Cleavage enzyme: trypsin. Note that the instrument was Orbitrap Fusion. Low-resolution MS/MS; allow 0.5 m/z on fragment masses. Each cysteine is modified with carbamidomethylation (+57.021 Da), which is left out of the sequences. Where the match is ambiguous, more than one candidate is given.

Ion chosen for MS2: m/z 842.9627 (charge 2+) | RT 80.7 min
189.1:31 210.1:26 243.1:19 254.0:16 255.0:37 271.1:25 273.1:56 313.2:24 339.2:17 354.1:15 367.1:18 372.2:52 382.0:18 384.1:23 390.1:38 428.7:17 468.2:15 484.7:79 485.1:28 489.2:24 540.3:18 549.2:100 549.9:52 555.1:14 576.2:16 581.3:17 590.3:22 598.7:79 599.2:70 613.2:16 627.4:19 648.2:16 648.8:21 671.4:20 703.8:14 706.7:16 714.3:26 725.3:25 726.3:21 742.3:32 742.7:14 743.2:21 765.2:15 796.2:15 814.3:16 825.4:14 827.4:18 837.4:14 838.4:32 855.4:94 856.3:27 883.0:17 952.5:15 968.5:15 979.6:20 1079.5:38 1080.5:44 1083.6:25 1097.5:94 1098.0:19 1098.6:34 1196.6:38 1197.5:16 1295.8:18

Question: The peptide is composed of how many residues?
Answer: The peptide is 17 residues long.

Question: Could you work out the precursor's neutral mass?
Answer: 1683.911 Da, obtained as 2 × (m/z − 1.00728).

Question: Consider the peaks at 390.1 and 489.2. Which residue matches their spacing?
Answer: The observed gap, 99.1, agrees with the residue mass of valine (V), 99.1.

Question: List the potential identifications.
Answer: QAAITQEILEVVGGSAV
Est. probability: 99%
Next best: none close

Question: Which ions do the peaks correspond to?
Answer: 855.4 (b8), 1097.5 (b10), 1080.5 (b10-NH3), 1079.5 (b10-H2O), 1196.6 (b11), 390.1 (y5), 838.4 (b8-NH3), 742.3 (b7), 189.1 (y2), 485.1 (b5), 856.3 (b8 iso1), 714.3 (a7), 271.1 (b3), 725.3 (b7-NH3), 489.2 (y6), 384.1 (b4), 243.1 (a3), 827.4 (a8), 367.1 (b4-NH3), 1295.8 (b12), 254.0 (b3-NH3), 613.2 (b6), 1197.5 (b11 iso1), 468.2 (b5-NH3), 968.5 (b9), 837.4 (b8-H2O)

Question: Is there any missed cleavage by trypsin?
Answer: The peptide contains none.

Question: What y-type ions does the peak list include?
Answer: y2, y5 and y6.

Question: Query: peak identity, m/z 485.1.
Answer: Ion b5 is the peak at m/z 485.1: the first 5 residues (QAAIT), charge 1+.